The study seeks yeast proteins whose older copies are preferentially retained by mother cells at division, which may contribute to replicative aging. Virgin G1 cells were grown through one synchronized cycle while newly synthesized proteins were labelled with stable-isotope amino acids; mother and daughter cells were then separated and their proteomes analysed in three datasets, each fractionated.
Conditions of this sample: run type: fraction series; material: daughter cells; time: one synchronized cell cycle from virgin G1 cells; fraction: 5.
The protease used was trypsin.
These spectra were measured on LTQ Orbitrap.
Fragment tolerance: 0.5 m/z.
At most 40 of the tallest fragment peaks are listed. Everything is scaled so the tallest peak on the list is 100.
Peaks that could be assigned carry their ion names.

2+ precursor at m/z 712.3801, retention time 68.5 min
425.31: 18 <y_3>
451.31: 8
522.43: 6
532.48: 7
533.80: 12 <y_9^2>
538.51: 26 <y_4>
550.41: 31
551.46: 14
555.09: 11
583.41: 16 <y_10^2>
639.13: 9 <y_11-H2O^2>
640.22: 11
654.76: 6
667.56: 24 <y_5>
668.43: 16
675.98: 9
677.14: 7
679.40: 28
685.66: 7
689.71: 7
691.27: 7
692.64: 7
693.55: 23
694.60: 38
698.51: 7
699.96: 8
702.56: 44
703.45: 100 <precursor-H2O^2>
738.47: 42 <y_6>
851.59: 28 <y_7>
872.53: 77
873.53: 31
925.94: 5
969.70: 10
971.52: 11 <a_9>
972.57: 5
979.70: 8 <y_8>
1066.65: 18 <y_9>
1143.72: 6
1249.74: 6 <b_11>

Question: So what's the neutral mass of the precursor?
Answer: 1422.746 Da, obtained as 2 × (m/z − 1.00728).

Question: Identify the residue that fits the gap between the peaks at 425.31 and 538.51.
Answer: Peak-to-peak difference 113.20; matches leucine or isoleucine (L/I), residue mass 113.08.

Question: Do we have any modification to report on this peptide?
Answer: No, none to report.

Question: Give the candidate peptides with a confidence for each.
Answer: EEVSQLAELHLR, 99%

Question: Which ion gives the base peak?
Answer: For m/z 703.45, the assignment is precursor-H2O^2: the whole peptide after loss of water.